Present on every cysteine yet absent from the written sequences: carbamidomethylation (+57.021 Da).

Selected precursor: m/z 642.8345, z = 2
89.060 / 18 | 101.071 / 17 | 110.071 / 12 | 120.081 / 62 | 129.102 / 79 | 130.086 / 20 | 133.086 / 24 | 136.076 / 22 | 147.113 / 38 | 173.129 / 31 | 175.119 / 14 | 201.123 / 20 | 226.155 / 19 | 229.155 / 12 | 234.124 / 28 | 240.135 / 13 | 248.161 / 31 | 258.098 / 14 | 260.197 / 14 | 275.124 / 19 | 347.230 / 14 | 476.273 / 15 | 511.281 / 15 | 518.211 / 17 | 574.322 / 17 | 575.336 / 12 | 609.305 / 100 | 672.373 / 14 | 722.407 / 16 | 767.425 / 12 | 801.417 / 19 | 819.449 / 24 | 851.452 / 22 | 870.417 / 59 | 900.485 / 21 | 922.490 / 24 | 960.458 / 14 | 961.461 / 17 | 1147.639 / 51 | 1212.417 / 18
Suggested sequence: CPIFYKIN(+0.98)TK 0.99
Modified residues: deamidation on N8 | Theoretical neutral mass: 1283.6584 Da | Precursor error: -3.1 ppm | Residues the ladder does not order: C1-F4, Y5-K6
Fragment annotation:
89.060 / 18 "?" | 101.071 / 17 "?" | 110.071 / 12 "?" | 120.081 / 62 "imm. F" | 129.102 / 79 "y1-H2O" | 130.086 / 20 "y1-NH3" | 133.086 / 24 "?" | 136.076 / 22 "imm. Y" | 147.113 / 38 "y1" | 173.129 / 31 "?" | 175.119 / 14 "?" | 201.123 / 20 "?" | 226.155 / 19 "?" | 229.155 / 12 "?" | 234.124 / 28 "?" | 240.135 / 13 "?" | 248.161 / 31 "y2" | 258.098 / 14 "?" | 260.197 / 14 "?" | 275.124 / 19 "?" | 347.230 / 14 "?" | 476.273 / 15 "y4" | 511.281 / 15 "?" | 518.211 / 17 "?" | 574.322 / 17 "?" | 575.336 / 12 "?" | 609.305 / 100 "?" | 672.373 / 14 "?" | 722.407 / 16 "?" | 767.425 / 12 "y6" | 801.417 / 19 "?" | 819.449 / 24 "?" | 851.452 / 22 "?" | 870.417 / 59 "?" | 900.485 / 21 "?" | 922.490 / 24 "b7" | 960.458 / 14 "?" | 961.461 / 17 "?" | 1147.639 / 51 "?" | 1212.417 / 18 "?"

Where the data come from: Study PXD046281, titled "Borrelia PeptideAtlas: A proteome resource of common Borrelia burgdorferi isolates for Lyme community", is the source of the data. The sample was obtained from Borreliella burgdorferi. Recorded for this sample: run type: fraction series; strain: B31-5A4; extract: total proteome, high pH reversed-phase fractionation; fraction: fraction 13.